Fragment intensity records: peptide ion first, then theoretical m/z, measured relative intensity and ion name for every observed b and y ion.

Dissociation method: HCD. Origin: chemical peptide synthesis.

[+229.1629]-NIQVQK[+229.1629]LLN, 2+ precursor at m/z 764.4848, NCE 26
-----
- 344.213/11 b1
- 457.297/11 b2
- 585.374/22 b6++
- 641.916/37 b7++
- 684.424/11 b4
- 698.458/100 b8++
- 716.487/4 y4
- 812.483/7 b5
- 844.545/9 y5
- 943.614/7 y6
- 1071.672/13 y7
- 1184.756/7 y8
-----

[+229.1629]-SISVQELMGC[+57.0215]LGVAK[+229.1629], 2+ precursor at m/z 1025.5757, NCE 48
-----
- 317.202/100 b1
- 376.276/33 y1
- 430.286/54 b2
- 447.313/27 y2
- 517.318/84 b3
- 546.381/6 y3
- 603.403/12 y4
- 616.387/29 b4
- 744.445/33 b5
- 873.488/32 b6
- 933.539/3 y7
- 986.572/8 b7
- 1117.612/1 b8
-----

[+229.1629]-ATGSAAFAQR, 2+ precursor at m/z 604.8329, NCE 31
-----
- 175.119/50 y1
- 301.207/33 b1
- 303.178/3 y2
- 374.215/5 y3
- 402.255/15 b2
- 459.276/7 b3
- 521.283/5 y4
- 546.308/13 b4
- 592.320/9 y5
- 617.346/38 b5
- 663.357/8 y6
- 688.383/100 b6
- 750.389/9 y7
- 807.411/33 y8
- 835.451/63 b7
- 906.488/52 b8
- 908.458/59 y9
- 1034.547/31 b9
-----